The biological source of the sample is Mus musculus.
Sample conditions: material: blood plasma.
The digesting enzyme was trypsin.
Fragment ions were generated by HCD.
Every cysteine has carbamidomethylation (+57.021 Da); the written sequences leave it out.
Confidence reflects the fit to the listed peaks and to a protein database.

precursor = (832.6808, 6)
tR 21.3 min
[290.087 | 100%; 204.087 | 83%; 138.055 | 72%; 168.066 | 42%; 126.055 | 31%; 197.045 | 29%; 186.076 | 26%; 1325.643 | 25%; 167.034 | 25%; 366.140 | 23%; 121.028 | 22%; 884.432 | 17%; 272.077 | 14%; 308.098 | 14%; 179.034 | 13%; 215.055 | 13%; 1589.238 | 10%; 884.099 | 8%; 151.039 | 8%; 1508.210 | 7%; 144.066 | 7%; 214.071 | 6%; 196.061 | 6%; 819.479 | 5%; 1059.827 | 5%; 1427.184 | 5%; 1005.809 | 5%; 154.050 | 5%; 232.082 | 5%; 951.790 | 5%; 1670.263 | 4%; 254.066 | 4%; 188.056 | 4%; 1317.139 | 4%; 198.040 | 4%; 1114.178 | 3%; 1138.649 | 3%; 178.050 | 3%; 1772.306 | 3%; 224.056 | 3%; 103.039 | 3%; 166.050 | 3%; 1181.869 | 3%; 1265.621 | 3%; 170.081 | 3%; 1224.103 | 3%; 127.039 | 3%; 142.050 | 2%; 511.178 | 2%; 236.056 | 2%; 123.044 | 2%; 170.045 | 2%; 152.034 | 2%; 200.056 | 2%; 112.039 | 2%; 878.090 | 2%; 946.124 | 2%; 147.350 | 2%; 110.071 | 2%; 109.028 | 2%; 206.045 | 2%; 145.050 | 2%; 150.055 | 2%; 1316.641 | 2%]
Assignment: no confident match